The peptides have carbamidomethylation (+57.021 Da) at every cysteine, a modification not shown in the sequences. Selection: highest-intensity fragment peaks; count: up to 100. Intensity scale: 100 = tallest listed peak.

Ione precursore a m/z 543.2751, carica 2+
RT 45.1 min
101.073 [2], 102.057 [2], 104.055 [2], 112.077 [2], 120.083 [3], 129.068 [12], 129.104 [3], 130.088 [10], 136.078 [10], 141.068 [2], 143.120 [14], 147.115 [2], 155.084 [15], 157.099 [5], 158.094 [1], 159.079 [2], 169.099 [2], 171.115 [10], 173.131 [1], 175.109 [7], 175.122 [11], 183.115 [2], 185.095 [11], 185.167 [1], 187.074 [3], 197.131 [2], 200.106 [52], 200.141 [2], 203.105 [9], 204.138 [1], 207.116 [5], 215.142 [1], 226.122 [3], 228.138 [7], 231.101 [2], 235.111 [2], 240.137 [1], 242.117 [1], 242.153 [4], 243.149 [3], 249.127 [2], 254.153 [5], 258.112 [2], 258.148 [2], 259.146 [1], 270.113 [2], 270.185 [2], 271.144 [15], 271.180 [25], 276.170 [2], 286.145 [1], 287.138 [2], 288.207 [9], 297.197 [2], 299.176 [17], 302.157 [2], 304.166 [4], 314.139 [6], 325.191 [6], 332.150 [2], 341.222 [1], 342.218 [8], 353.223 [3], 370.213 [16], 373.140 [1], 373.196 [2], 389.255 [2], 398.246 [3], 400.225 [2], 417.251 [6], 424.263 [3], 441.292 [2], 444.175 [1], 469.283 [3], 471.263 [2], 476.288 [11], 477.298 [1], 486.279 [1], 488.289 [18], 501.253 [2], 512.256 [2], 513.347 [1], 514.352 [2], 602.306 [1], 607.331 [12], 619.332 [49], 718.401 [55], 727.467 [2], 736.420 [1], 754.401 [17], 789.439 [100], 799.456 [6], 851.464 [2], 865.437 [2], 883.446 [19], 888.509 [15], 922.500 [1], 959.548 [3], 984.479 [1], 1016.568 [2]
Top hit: TTEFMSLTR
Match confidence: 99%
Mods: none
Molecular formula: C46H76N12O16S
Mass error: +12.3 ppm
Intensity explained: 17%
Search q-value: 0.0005
Species: Brochothrix thermosphacta
Specificity: one end was not made by the enzyme
Peak assignments:
y7	883.446
y6	754.401
y5	607.331
y4	476.288
b2-H2O	185.095
y1	175.122
b2	203.105
a2	175.109
b3-H2O	314.139
y5++	304.166
F immonium	120.083
E immonium	102.057
y3	389.255
y2	276.170
b3	332.150
y7-H2O	865.437
M immonium	104.055
y1-NH3	158.094
y2-NH3	259.146

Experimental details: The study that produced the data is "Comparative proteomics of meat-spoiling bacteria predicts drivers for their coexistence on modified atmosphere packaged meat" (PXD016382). Sample details: material: bacterial cells; medium: meat simulation medium; time: exponential growth phase. Digest: trypsin. Note that the data were acquired on Q Exactive HF-X with HCD fragmentation.